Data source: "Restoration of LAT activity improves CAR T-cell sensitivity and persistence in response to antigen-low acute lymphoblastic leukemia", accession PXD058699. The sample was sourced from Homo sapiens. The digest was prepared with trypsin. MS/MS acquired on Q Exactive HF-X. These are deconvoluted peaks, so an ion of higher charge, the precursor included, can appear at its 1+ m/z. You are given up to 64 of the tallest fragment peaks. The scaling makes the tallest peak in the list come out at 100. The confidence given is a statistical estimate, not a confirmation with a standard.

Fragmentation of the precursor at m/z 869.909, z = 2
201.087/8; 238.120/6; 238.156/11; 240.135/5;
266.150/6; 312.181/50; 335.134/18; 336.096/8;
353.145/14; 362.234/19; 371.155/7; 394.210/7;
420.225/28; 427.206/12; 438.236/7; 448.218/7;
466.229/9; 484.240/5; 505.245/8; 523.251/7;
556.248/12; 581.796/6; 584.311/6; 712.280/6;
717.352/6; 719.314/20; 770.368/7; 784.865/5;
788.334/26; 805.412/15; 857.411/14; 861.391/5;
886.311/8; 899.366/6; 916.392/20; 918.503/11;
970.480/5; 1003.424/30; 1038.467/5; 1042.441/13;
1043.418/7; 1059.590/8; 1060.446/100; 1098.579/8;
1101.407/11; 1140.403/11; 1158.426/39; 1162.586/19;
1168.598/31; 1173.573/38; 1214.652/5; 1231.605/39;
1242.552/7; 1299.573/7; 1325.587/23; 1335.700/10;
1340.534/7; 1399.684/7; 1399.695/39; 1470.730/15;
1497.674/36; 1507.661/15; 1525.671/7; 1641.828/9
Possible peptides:
1. GIAPAS[+79.9663]PM[+15.9949]LGNASNPNK[+4.0251] (prob. 85%)
Formula: C69H112[2H]4N21O27PS
Calculated monoisotopic mass: 1737.8059 Da
Protein: MAP/microtubule affinity-regulating kinase 3 (MARK3, P27448)
Location: 464-480
Protein's organism: Homo sapiens
Neutral mass: 1737.803 Da
Fragment annotation:
201.087/8 ?; 238.120/6 ?; 238.156/11 ?; 240.135/5 APA internal;
266.150/6 ?; 312.181/50 ?; 335.134/18 ?; 336.096/8 PAS[+79.9663] internal;
353.145/14 ?; 362.234/19 y3; 371.155/7 ?; 394.210/7 ?;
420.225/28 ?; 427.206/12 ?; 438.236/7 ?; 448.218/7 ?;
466.229/9 ?; 484.240/5 ?; 505.245/8 ?; 523.251/7 ?;
556.248/12 ?; 581.796/6 y11(2+); 584.311/6 ?; 712.280/6 ?;
717.352/6 ?; 719.314/20 ?; 770.368/7 ?; 784.865/5 y15(2+);
788.334/26 ?; 805.412/15 y8; 857.411/14 ?; 861.391/5 ?;
886.311/8 ?; 899.366/6 ?; 916.392/20 ?; 918.503/11 y9;
970.480/5 ?; 1003.424/30 ?; 1038.467/5 ?; 1042.441/13 ?;
1043.418/7 ?; 1059.590/8 ?; 1060.446/100 ?; 1098.579/8 ?;
1101.407/11 ?; 1140.403/11 ?; 1158.426/39 ?; 1162.586/19 y11;
1168.598/31 ?; 1173.573/38 ?; 1214.652/5 ?; 1231.605/39 y12-98;
1242.552/7 ?; 1299.573/7 ?; 1325.587/23 ?; 1335.700/10 ?;
1340.534/7 ?; 1399.684/7 ?; 1399.695/39 y14-98; 1470.730/15 y15-98;
1497.674/36 y14; 1507.661/15 ?; 1525.671/7 ?; 1641.828/9 ?